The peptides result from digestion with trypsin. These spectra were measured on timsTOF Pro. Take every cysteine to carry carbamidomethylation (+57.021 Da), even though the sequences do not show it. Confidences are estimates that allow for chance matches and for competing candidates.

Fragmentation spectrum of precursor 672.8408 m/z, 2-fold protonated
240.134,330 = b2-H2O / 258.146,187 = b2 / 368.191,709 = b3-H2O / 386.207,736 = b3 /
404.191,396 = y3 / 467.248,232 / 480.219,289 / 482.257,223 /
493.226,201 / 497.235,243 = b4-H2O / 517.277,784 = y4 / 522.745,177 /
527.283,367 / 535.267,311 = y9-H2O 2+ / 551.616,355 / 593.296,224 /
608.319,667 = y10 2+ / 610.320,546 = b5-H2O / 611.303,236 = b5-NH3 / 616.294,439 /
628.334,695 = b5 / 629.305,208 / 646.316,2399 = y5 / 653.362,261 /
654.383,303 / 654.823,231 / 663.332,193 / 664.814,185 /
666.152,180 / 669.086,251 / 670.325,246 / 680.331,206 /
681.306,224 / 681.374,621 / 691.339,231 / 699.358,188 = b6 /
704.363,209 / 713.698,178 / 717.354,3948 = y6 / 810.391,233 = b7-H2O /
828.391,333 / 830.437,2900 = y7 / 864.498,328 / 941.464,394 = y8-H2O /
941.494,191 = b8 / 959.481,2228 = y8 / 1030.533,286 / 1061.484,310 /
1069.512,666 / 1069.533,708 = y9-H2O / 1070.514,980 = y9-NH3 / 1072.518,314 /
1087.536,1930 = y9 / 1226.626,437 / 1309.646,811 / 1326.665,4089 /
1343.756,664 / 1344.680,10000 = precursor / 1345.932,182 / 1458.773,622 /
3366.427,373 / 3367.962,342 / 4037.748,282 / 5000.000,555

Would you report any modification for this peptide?
No, none to report.

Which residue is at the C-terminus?
Arginine, i.e. R.

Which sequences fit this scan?
* EKQELAELNDR (confidence 99%)

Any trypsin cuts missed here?
1 altogether: after K2.

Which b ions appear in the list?
b2, b3, b5, b6 and b8.

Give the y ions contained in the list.
y3, y4, y5, y6, y7, y8, y9 and y10.